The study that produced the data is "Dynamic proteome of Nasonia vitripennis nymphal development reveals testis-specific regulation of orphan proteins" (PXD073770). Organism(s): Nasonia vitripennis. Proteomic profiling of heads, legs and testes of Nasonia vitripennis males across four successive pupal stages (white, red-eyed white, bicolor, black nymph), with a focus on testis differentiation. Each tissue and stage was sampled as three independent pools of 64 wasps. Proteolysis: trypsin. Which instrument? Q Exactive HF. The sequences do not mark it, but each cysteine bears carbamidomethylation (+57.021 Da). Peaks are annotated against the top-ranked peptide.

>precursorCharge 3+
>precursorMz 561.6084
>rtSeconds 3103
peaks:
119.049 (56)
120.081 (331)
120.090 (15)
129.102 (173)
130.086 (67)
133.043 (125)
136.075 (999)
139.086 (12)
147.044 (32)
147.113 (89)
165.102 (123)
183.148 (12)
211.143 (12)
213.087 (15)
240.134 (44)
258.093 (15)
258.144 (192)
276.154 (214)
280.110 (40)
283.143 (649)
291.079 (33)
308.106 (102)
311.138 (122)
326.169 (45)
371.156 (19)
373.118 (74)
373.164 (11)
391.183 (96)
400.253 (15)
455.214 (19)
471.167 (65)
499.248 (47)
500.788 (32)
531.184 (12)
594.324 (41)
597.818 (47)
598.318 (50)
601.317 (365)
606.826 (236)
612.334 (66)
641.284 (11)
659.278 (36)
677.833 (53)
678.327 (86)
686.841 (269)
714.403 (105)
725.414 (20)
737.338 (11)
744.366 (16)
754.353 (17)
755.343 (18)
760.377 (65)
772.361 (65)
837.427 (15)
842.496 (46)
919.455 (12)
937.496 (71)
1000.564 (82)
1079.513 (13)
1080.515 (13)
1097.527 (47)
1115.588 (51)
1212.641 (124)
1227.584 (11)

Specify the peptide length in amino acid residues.
14 residues in total.

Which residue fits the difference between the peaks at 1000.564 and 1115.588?
A residue mass of 115.027, that of aspartate (D), matches the observed gap of 115.024.

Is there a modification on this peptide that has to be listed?
The answer is no.

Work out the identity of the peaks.
m/z 147.113: y1
m/z 276.154: y2
m/z 391.183: y3
m/z 601.317: y5
m/z 714.403: y6
m/z 842.496: y7
m/z 1000.564: y9
m/z 500.788: y9(2+)
m/z 1115.588: y10
m/z 1212.641: y11
m/z 606.826: y11(2+)
m/z 686.841: y12(2+)
m/z 760.377: y13(2+)
m/z 311.138: b2
m/z 471.167: b3
m/z 129.102: y1-H2O
m/z 130.086: y1-NH3
m/z 258.144: y2-H2O
m/z 597.818: y11-H2O(2+)
m/z 598.318: y11-NH3(2+)
m/z 677.833: y12-H2O(2+)
m/z 678.327: y12-NH3(2+)
m/z 283.143: a2
m/z 183.148: internal LP-CO
m/z 211.143: internal LP
m/z 213.087: internal PD
m/z 280.110: internal FC-CO
m/z 308.106: internal FC
m/z 326.169: internal PID
m/z 371.156: internal PDGT
m/z 373.118: internal CPD
m/z 400.253: internal GTKL
m/z 455.214: internal PIDE
m/z 499.248: internal PDGTK
m/z 612.334: internal PDGTKL
m/z 120.081: F immonium
m/z 133.043: C(cam) immonium
m/z 136.075: Y immonium

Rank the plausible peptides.
YFCPDGTKLPIDEK
Chance of being right: 0.99

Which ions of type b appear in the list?
b2 and b3.